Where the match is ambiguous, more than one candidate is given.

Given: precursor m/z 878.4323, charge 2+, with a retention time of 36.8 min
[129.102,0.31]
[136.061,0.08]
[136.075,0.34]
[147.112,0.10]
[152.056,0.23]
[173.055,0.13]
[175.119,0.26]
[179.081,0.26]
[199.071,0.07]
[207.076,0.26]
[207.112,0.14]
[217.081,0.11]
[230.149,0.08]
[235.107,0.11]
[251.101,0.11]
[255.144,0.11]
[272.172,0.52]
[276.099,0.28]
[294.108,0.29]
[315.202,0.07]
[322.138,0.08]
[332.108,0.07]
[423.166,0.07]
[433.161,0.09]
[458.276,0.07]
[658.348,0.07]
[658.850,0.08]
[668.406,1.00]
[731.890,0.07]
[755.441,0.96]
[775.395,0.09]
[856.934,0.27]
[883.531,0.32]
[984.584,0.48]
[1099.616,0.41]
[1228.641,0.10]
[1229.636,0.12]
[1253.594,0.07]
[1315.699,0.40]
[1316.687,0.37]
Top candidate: [+43.0058]-YSFSEDTKSPLSVPR
How sure: near certain, 99%
Elemental formula: C77H118N20O27
Monoisotopic mass: 1754.8475 Da
Precursor error: +1.4 ppm
Bonds covered: 12 of 14
From protein: Sorbin and SH3 domain-containing protein 1 (SORBS1, Q9BX66)
Position in protein: 464-478
Taxon: Homo sapiens
Fragment matches: 668.41 = y6 | 755.44 = y7 | 272.17 = y2 | 984.58 = y9 | 1099.62 = y10 | 1315.70 = y12 | 136.08 = imm(Y) | 883.53 = y8 | 294.11 = b2 | 276.10 = b2-H2O | 175.12 = y1 | 179.08 = a1 | 207.08 = b1 | 207.11 = int SF-CO | 1229.64 = y11 isotope | 255.14 = y2-NH3 | 235.11 = int SF | 217.08 = int SE | 1228.64 = y11 | 775.40 = y14 2+ | 230.15 = int TK | 658.85 = y12 2+ isotope | 322.14 = int SFS | 458.28 = y4 | 423.17 = b3-H2O | 658.35 = y12 2+ | 199.07 = int SE-H2O | 332.11 = int SED | 731.89 = y13 2+

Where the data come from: Species sampled: Homo sapiens. Conditions of this sample: material: lung tissue; clinical group: adjacent non-tumor lung; method: label-free LC-MS/MS, Q Exactive, basic reversed-phase fractionation; fraction: bRPLC fraction 05. The proteins underwent trypsin digestion. Fragmentation = HCD.